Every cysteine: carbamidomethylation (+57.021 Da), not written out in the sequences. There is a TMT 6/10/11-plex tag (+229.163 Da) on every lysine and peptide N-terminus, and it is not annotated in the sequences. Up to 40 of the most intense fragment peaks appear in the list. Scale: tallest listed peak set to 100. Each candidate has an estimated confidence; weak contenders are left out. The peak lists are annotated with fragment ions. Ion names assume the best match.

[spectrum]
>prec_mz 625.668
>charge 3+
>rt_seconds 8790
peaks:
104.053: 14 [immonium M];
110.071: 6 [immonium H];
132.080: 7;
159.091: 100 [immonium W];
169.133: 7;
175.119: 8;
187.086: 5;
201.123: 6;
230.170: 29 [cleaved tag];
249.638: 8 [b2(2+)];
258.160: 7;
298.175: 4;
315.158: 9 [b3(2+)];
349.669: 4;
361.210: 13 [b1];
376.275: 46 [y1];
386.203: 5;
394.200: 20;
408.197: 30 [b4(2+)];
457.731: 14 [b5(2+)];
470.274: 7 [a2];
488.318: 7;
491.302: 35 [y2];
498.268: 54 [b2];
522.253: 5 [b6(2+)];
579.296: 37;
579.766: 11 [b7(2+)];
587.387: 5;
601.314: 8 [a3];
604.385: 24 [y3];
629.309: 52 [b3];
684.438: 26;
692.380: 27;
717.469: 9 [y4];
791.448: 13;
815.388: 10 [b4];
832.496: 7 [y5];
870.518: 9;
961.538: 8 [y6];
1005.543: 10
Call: MHMWVEDLLDK (prob. 99%)
Chemical formula: C79[13C]8H137N17[15N]2O22S2
Theoretical neutral mass: 1873.9836 Da
Cleavages seen: 10 of 10
Measured neutral mass: 1873.982 Da
Order not fixed by the main ion series: none
Further peaks fit a co-eluting peptide: AYDLVVDWPVTLVR [z=3] - 175.12 (y1), 488.32 (y4), 579.30 (b3), 587.39 (y5), 684.44 (y6), 692.38 (b4), 791.45 (b5), 870.52 (y7), 1005.54 (b7)

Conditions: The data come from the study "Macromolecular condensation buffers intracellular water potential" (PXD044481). The sample was prepared from Mus musculus. Experimental condition: material: primary lung fibroblasts; tmt channels: control, hypoosmotic, hyperosmotic, low temperature, high temperature (duplicates) mixed in one run. Protease: trypsin. Fragmentation by HCD; spectra measured on Q Exactive.